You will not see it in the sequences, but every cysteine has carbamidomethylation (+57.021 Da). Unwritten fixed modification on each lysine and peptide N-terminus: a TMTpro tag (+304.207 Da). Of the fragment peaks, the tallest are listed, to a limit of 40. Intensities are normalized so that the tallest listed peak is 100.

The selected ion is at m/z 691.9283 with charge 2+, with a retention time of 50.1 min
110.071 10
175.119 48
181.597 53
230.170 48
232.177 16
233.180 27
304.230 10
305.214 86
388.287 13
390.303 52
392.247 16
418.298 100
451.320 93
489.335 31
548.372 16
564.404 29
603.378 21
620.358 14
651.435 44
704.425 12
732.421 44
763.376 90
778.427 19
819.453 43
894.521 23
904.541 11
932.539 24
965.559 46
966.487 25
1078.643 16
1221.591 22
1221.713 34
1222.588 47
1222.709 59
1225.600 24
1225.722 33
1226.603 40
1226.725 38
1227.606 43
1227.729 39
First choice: IANESLK
Estimated probability: 99%
Alternative assignments: none
Theoretical neutral mass: 1381.8426 Da | Precursor error: -0.4 ppm | Share of listed intensity explained: 45% | Measured neutral mass: 1381.842 Da | Residues the ladder does not order: none
Fragment assignments: 451.32 (y1), 564.40 (y2), 651.44 (y3), 894.52 (y5), 965.56 (y6), 418.30 (b1), 489.34 (b2), 603.38 (b3), 732.42 (b4), 819.45 (b5), 932.54 (b6), 390.30 (a1), 704.43 (a4), 904.54 (a6), 305.21 (cleaved tag)

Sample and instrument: The material is from Mus musculus. enzyme=trypsin. Recorded with HCD fragmentation (instrument: Orbitrap Eclipse).